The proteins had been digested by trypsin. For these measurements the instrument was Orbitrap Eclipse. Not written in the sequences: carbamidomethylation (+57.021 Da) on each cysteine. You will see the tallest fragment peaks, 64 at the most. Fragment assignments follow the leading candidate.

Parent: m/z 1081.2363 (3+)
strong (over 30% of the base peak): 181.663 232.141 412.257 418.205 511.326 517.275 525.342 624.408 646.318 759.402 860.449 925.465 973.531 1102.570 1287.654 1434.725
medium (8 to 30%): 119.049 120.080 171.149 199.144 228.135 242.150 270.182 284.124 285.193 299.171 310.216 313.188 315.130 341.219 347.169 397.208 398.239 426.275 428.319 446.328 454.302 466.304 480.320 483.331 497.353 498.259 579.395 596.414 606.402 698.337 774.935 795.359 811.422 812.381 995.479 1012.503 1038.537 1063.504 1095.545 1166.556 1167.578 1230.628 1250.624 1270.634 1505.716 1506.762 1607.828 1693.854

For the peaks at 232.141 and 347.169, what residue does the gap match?
For a gap of 115.028, the match is aspartate (D), with residue mass 115.027.

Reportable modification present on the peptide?
The answer is no.

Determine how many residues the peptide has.
Number of residues: 32.

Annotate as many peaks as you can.
Imm-F at 120.080, a2 at 171.149, b2 at 199.144, internal-NL at 228.135, y2 at 232.141, internal-VAA at 242.150, b3 at 270.182, internal-PDA at 284.124, internal-VAAG at 299.171, internal-AAGL at 313.188, internal-AEN at 315.130, b4 at 341.219, y3 at 347.169, internal-LPDA at 397.208, b5 at 398.239, y4 at 418.205, a6 at 483.331, internal-PDALT at 498.259, b6 at 511.326, y5 at 517.275, a7 at 596.414, b7-H2O at 606.402, b7 at 624.408, y6 at 646.318, y7 at 759.402, y8 at 860.449, y9 at 973.531, y10 at 1102.570, y11 at 1230.628, y12-NH3 at 1270.634, y12 at 1287.654, y13 at 1434.725, y16 at 1693.854

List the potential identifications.
VVAAGLLPDALTAENLSTAFGQEITLEVADGR 0.99

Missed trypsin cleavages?
There are none.

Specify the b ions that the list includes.
b2, b3, b4, b5, b6 and b7.

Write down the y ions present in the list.
y2, y3, y4, y5, y6, y7, y8, y9, y10, y11, y12, y13 and y16.

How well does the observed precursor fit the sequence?
The expected m/z is 1081.2365, making the error -0.2 ppm.